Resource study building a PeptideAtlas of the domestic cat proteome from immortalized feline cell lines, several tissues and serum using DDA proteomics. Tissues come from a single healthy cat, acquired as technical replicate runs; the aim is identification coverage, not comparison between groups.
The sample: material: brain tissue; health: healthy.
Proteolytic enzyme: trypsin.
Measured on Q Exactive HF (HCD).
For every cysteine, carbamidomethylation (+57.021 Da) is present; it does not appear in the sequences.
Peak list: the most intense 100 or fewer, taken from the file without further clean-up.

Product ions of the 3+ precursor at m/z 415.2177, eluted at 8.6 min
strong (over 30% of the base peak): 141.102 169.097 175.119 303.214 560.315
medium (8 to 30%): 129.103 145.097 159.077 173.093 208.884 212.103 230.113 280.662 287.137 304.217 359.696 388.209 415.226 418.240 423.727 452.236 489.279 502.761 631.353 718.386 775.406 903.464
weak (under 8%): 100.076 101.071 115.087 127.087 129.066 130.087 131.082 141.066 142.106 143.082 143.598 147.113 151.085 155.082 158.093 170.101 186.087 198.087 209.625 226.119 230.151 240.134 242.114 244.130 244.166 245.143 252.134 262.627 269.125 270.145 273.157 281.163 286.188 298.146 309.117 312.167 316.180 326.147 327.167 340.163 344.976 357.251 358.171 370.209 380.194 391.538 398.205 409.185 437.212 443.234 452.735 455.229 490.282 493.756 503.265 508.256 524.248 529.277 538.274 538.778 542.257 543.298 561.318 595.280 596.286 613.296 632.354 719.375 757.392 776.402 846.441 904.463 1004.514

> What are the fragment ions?
175.119	y1
303.214	y2
418.240	y3
209.625	y3++
489.279	y4
245.143	y4++
560.315	y5
280.662	y5++
631.353	y6
316.180	y6++
718.386	y7
359.696	y7++
775.406	y8
388.209	y8++
846.441	y9
423.727	y9++
903.464	y10
452.236	y10++
1004.514	y11
502.761	y11++
538.274	y12++
391.538	y13+++
169.097	b2
240.134	b3
398.205	b5
613.296	b8
158.093	y1-NH3
286.188	y2-NH3
143.598	y2-NH3++
757.392	y8-H2O
443.234	y10-H2O++
493.756	y11-H2O++
529.277	y12-H2O++
151.085	b2-H2O
380.194	b5-H2O
508.256	b7-H2O
595.280	b8-H2O
141.102	a2
370.209	a5
101.071	internal GA-CO
115.087	internal AA-CO
129.066	internal GA
131.082	internal TG-CO
141.066	internal TG-H2O
143.082	internal AA
145.097	internal AT-CO
155.082	internal AT-H2O
159.077	internal TG
173.093	internal AT
186.087	internal GAG
212.103	internal ATG-H2O
230.113	internal ATG
244.130	internal DK
252.134	internal PAT-H2O
270.145	internal PAT
287.137	internal TGAG
327.167	internal PATG
142.106	a2 iso1
170.101	b2 iso1
281.163	y5++ iso1
304.217	y2 iso1
452.735	y10++ iso1
490.282	y4 iso1
503.265	y11++ iso1
538.778	y12++ iso1
561.318	y5 iso1
596.286	b8-H2O iso1
632.354	y6 iso1
904.463	y10 iso1

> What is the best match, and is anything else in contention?
- APATGAGSAAADKR	99%